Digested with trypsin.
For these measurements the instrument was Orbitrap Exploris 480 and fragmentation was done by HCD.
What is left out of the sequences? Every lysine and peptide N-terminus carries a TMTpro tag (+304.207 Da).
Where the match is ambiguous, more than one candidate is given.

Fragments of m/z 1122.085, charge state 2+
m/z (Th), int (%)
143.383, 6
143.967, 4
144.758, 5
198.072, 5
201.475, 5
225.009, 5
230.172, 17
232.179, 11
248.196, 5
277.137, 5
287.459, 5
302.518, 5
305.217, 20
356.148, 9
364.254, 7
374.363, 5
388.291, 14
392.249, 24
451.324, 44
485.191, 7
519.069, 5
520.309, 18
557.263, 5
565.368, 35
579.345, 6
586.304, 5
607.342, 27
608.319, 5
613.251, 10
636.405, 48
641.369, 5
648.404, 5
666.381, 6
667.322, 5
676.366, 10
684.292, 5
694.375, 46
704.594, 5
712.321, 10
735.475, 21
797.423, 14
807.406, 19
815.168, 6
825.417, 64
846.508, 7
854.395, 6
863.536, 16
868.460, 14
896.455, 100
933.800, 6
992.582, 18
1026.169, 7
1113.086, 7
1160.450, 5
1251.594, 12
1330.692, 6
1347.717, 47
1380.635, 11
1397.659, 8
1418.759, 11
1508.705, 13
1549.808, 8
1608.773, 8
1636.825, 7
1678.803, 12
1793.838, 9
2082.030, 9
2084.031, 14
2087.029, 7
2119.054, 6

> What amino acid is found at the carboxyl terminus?
K, that is, lysine.

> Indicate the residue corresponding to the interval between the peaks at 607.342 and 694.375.
The gap comes to 87.033. The residue that fits is serine (S), residue mass 87.032.

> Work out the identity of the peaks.
451.324 y1 +K, 565.368 y2 +N, 636.405 y3 +A, 735.475 y4 +V, 863.536 y5 +Q, 992.582 y6 +E, 1347.717 y9 +PEE, 1418.759 y10 +A, 1549.808 y11 +M, 1636.825 y12 +S, 392.249 b1 +S, 520.309 b2 +Q, 607.342 b3 +S, 694.375 b4 +S, 825.417 b5 +M, 896.455 b6 +A, 1251.594 b9 +PEE, 1380.635 b10 +E, 1508.705 b11 +Q, 1678.803 b13 +VA, 846.508 y5-17, 1330.692 y9-17, 676.366 b4-18, 807.406 b5-18, 364.254 a1, 579.345 a3, 666.381 a4, 797.423 a5, 868.460 a6, 1113.086 precursor-18^2, 356.148 internal PEE, 485.191 internal PEEE, 613.251 internal PEEEQ, 712.321 internal PEEEQV, 305.217 intact tag

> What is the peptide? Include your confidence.
SQSSMAPEEEQVANK
Confidence: 99%
Alternatives: none

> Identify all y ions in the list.
y1, y2, y3, y4, y5, y6, y9, y10, y11 and y12.

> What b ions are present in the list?
b1, b2, b3, b4, b5, b6, b9, b10, b11 and b13.